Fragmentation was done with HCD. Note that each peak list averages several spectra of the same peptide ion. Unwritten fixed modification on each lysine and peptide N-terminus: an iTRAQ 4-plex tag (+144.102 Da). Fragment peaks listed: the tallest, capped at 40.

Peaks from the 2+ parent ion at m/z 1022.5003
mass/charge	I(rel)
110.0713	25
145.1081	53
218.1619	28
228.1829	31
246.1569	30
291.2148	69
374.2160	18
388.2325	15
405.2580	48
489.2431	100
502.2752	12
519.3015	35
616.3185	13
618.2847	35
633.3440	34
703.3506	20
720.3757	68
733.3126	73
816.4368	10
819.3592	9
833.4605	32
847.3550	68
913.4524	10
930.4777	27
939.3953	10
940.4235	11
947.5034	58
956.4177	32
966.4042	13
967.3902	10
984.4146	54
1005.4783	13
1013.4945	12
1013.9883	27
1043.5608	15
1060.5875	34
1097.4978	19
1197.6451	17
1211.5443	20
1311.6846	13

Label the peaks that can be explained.
b3 = 489.2431 | b5 = 733.3126 | y1 = 291.2148 | b6 = 847.3550 | y5 = 720.3757 | y7 = 947.5034 | b7 = 984.4146 | cleaved tag = 145.1081 | y2 = 405.2580 | y3 = 519.3015 | b4 = 618.2847 | y4 = 633.3440 | y8 = 1060.5875 | a7 = 956.4177 | y6 = 833.4605 | b1 = 246.1569 | a1 = 218.1619 | precursor-NH3 2+ = 1013.9883 | y7-NH3 = 930.4777 | H immonium = 110.0713 | y5-NH3 = 703.3506 | b9 = 1211.5443 | b8 = 1097.4978 | b2 = 374.2160 | y9 = 1197.6451 | y2-NH3 = 388.2325 | y8-NH3 = 1043.5608 | y10 = 1311.6846 | b7-H2O = 966.4042 | y4-NH3 = 616.3185 | y3-NH3 = 502.2752 | precursor-H2O 2+ = 1013.4945 | y6-NH3 = 816.4368 | b7-NH3 = 967.3902 | a6 = 819.3592

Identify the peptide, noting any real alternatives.
TQDEDNHLNLSNNNK (99%)